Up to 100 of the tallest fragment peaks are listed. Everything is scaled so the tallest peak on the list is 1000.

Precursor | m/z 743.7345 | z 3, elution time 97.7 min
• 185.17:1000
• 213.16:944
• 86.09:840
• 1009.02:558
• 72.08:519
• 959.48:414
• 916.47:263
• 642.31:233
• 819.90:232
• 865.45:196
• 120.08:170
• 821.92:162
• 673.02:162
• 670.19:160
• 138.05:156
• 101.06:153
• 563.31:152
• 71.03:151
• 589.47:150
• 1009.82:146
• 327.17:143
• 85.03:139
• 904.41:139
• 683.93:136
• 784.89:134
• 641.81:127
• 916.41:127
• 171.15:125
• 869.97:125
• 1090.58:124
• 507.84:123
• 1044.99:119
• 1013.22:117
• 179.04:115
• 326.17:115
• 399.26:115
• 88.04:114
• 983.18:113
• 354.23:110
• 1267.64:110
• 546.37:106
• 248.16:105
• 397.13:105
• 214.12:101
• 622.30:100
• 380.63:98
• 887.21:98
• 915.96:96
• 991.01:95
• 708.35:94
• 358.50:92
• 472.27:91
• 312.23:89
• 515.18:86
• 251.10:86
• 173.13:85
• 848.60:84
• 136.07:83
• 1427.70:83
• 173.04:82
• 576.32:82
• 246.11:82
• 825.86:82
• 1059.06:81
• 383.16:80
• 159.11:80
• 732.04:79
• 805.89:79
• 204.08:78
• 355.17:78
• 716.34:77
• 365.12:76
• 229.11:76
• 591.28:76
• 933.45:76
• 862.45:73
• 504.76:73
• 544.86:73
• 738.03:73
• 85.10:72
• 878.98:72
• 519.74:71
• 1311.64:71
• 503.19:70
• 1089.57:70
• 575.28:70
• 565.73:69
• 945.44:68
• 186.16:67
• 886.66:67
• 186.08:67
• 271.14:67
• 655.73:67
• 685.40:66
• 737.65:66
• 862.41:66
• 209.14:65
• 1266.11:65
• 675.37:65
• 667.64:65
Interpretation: LVVSTSCSLLHTAVDLVNETK (confidence 75%)
Measured neutral mass: 2228.182 Da
Interpreted peaks:
72.08,immonium V
86.09,immonium L/I
185.17,a2
213.16,b2
248.16,y2
312.23,b3
399.26,b4
673.02,y19³⁺
821.92,y15²⁺
865.45,y16²⁺
869.97,b17²⁺
915.96,y17²⁺
959.48,y18²⁺
1009.02,y19²⁺
1089.57,y10

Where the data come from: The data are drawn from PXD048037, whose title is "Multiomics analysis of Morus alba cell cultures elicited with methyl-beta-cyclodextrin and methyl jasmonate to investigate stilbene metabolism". Organism(s): Morus alba. Proteins were proteolysed with trypsin. Instrument: 6550 iFunnel Q-TOF LC/MS (fragmentation by CID).